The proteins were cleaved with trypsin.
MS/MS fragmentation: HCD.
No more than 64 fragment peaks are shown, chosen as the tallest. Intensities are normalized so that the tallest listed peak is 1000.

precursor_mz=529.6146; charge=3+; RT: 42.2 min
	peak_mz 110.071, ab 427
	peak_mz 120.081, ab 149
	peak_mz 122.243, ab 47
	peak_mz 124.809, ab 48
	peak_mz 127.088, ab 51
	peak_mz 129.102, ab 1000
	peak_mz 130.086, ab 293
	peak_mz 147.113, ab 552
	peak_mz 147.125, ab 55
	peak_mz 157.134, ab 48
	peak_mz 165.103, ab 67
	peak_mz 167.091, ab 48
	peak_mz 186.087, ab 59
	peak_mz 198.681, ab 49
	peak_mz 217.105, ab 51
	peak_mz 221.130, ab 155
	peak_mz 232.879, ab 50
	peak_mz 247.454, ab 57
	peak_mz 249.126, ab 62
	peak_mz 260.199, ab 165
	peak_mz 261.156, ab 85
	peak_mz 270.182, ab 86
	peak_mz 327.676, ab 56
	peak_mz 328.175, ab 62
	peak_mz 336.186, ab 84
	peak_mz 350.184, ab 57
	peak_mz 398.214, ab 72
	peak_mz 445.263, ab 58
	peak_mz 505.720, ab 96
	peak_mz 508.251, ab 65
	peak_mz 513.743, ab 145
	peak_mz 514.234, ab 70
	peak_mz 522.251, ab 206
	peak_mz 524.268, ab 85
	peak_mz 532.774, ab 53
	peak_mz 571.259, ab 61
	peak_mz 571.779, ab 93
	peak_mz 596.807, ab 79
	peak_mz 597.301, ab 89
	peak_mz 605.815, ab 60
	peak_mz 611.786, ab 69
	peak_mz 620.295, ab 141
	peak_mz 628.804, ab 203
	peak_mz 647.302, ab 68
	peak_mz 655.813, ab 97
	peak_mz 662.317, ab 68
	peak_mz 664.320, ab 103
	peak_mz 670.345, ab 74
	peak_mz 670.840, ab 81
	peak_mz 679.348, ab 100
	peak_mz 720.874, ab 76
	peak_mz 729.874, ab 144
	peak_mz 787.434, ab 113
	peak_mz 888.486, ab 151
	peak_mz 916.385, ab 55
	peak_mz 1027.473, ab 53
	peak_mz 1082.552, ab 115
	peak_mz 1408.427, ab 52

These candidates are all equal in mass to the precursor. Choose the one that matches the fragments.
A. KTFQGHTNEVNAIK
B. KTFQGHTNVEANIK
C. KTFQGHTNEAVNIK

Choice A, KTFQGHTNEVNAIK.

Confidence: 99%
Peak assignments:
147.113,y1
260.199,y2
787.434,y7
888.486,y8
1082.552,y10
605.815,y11++
679.348,y12++
729.874,y13++
350.184,b6++
522.251,b9++
571.779,b10++
628.804,b11++
664.320,b12++
720.874,b13++
129.102,y1-H2O
130.086,y1-NH3
532.774,y10-H2O++
596.807,y11-H2O++
597.301,y11-NH3++
670.345,y12-H2O++
670.840,y12-NH3++
513.743,b9-NH3++
620.295,b11-NH3++
655.813,b12-NH3++
186.087,int(QG)
221.130,int(TF-CO)
249.126,int(TF)
110.071,immonium H
120.081,immonium F